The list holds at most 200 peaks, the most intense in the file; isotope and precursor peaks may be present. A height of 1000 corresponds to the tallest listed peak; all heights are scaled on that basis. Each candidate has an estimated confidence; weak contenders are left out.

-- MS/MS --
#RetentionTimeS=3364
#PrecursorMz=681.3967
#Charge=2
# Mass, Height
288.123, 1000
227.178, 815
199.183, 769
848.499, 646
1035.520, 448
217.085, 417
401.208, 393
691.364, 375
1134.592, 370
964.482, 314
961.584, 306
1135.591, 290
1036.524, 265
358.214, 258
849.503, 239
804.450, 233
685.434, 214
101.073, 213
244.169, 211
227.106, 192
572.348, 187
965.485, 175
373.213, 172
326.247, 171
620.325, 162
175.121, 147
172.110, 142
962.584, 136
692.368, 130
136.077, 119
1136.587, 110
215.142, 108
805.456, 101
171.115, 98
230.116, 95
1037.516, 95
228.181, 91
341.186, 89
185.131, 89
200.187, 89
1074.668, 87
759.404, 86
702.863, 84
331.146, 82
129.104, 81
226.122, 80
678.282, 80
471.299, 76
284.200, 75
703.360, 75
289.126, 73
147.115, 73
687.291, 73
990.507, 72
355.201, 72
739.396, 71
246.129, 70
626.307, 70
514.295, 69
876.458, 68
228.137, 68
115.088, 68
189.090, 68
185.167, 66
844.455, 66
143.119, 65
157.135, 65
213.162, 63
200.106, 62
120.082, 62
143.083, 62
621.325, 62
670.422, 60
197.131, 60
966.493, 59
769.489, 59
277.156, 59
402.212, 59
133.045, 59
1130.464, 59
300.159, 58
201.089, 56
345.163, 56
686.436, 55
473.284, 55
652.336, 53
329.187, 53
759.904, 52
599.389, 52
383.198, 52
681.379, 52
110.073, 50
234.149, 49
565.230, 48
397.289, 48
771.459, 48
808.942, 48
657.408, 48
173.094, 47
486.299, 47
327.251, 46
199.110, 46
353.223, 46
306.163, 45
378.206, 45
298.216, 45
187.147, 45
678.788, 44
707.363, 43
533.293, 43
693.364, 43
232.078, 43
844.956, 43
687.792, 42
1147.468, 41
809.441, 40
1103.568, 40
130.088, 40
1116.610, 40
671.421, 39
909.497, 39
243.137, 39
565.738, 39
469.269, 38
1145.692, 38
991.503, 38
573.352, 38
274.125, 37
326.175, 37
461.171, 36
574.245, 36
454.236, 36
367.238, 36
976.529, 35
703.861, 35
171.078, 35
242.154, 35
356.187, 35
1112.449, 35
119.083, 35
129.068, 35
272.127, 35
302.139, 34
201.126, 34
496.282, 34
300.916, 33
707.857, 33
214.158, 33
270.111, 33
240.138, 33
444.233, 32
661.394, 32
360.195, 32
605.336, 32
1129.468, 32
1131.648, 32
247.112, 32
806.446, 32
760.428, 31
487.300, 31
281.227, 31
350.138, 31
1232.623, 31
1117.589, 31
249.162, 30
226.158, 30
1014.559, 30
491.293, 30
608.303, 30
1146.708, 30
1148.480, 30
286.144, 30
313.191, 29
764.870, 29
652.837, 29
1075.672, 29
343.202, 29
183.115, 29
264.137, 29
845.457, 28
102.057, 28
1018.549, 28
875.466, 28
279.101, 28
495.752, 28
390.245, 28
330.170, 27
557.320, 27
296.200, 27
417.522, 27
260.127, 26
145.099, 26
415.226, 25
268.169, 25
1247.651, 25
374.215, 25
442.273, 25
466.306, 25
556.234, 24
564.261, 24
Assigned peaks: [(147.115, "y1 +K"), (244.169, "y2 +P"), (358.214, "y3 +N"), (471.299, "y4 +I"), (572.348, "y5 +T"), (685.434, "y6 +L"), (848.499, "y7 +Y"), (961.584, "y8 +I"), (1074.668, "y9 +L"), (217.085, "b2 +TD"), (288.123, "b3 +A"), (401.208, "b4 +L"), (514.295, "b5 +I"), (129.104, "y1-H2O"), (130.088, "y1-NH3"), (226.158, "y2-H2O"), (341.186, "y3-NH3"), (270.111, "b3-H2O"), (383.198, "b4-H2O"), (496.282, "b5-H2O"), (189.090, "a2"), (260.127, "a3"), (373.213, "a4"), (486.299, "a5"), (298.216, "int(ALI)"), (300.159, "int(DAL)"), (329.187, "int(TIN)"), (360.195, "int(YLT-H2O)"), (378.206, "int(YLT)"), (390.245, "int(LIY)"), (442.273, "int(LTIN)"), (491.293, "int(IYLT)"), (136.077, "Y immonium"), (289.126, "b3+i"), (374.215, "a4+i"), (402.212, "b4+i"), (487.300, "a5+i"), (573.352, "y5+i"), (686.436, "y6+i"), (849.503, "y7+i"), (962.584, "y8+i"), (1075.672, "y9+i")]
Assignment: TDALIYLTINPK [very high]
Modified residues: none
Mass error: +13.7 ppm
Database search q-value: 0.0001
Order not fixed by the main ion series: T1-D2

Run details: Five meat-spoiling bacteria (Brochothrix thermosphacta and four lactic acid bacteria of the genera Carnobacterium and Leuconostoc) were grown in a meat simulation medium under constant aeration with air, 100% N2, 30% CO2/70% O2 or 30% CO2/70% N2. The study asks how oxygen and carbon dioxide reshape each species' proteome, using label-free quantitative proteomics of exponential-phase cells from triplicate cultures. Sample conditions: material: bacterial cells; medium: meat simulation medium; time: exponential growth phase. Protease: trypsin. Mass spectrometer Q Exactive HF-X, fragmentation HCD.